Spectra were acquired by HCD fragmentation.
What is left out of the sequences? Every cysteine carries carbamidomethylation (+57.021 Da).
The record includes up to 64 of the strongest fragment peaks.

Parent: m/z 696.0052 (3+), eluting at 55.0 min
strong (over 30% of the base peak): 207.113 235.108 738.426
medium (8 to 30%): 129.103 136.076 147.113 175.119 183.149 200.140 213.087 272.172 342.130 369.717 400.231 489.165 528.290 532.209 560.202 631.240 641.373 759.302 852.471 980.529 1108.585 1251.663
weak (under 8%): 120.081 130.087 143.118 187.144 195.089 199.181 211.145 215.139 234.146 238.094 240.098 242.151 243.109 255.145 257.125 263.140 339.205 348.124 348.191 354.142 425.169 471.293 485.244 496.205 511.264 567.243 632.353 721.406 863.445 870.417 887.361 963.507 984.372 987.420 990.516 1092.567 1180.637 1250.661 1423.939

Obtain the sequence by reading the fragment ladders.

Precursor m/z = 696.0052, charge = 3+, neutral mass = 2084.994 Da.

The y ladder begins at 19.018 (water plus a proton) and is read from the C-terminus:
y1 175.119: +156.101 = R
y2 272.172: +97.053 = P
y3 400.231: +128.059 = Q
y4 528.290: +128.059 = Q
y5 641.373: +113.083 = L/I
y6 738.426: +97.053 = P
y7 852.471: +114.045 = N
y8 980.529: +128.058 = Q
y9 1108.585: +128.056 = Q
y11 1250.661: +142.076 = a gap consistent with A + A
Last y -> MH+ (whole peptide): 835.34 = an unresolved gap

b-ion series, N-terminus onward, starting at 1.007 (a proton):
b2 235.108: +234.101 = tentatively A + Y, or F + S, or H + P, order unknown
b3 348.191: +113.083 = L/I

Given the precursor mass, the b ion at 348.191 and the y ion at 1250.661 break bonds that are 488.16 apart: an unresolved gap

These steps get as far as {234.101}L{488.16}{142.076}QQNPLQQPR, leaving the gaps open. Leu and Ile weigh the same, so both are written L.

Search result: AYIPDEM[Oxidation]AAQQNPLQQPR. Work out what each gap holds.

- AY: calculated 234.100, observed 234.101
- PDEM[Oxidation]: calculated 488.158, observed 488.16
- AA: calculated 142.074, observed 142.076
Peptide mass: 2084.995 Da (calculated).

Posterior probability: 99%
Peak assignments: 175.119 -> y1, 272.172 -> y2, 400.231 -> y3, 528.290 -> y4, 641.373 -> y5, 738.426 -> y6, 369.717 -> y6(2+), 852.471 -> y7, 980.529 -> y8, 1108.585 -> y9, 1250.661 -> y11, 235.108 -> b2, 348.191 -> b3, 255.145 -> y2-NH3, 511.264 -> y4-NH3, 721.406 -> y6-NH3, 963.507 -> y8-NH3, 207.113 -> a2, 183.149 -> int. IP-CO, 211.145 -> int. IP, 213.087 -> int. PD, 242.151 -> int. LQ, 243.109 -> int. QN, 257.125 -> int. QQ, 339.205 -> int. PLQ, 342.130 -> int. PDE, 348.124 -> int. EM[Oxidation]A, 489.165 -> int. PDEM[Oxidation], 560.202 -> int. PDEM[Oxidation]A, 631.240 -> int. PDEM[Oxidation]AA, 136.076 -> imm Y